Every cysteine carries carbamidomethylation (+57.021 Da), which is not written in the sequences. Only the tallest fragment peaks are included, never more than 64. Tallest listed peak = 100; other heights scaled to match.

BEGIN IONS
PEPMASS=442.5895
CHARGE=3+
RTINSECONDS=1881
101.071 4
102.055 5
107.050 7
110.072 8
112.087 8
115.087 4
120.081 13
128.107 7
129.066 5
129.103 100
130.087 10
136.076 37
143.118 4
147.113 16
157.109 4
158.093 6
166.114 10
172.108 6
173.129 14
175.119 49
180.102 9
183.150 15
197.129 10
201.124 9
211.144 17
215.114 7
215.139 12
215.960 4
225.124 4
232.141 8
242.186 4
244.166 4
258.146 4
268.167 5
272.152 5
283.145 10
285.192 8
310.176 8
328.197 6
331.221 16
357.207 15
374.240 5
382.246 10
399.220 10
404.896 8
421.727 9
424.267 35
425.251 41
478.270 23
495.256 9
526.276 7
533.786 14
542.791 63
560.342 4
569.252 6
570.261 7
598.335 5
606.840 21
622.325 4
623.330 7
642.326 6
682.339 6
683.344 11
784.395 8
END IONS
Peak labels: 175.119 = y1, 331.221 = y2, 166.114 = y2^2+, 272.152 = y4^2+, 357.207 = y6^2+, 421.727 = y7^2+, 478.270 = y8^2+, 542.791 = y9^2+, 606.840 = y10^2+, 404.896 = y10^3+, 242.186 = b2, 157.109 = y1-H2O, 158.093 = y1-NH3, 215.114 = y3-NH3^2+, 526.276 = y4-NH3, 533.786 = y9-H2O^2+, 268.167 = GLP internal, 102.055 = Imm-E, 112.087 = Imm-R-NH3
Best hit: LKEIEGLPDRR - 99%
Calculated monoisotopic mass: 1324.7463 Da
Matched intensity: 34%
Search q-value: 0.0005
From protein: C2 domain-containing protein (Esi_0145_0021, D8LF91)
Taxon: Ectocarpus siliculosus
Measured neutral mass: 1324.747 Da

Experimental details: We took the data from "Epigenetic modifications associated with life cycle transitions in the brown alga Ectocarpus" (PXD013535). Material from Ectocarpus siliculosus was analysed. Recorded for this sample: strain: Ec32; material: histones from isolated nuclei; extract: acid-extracted histones, SDS-PAGE gel band, protease digest. The proteins had been digested by trypsin. How were the spectra acquired? On Q Exactive HF-X, using HCD.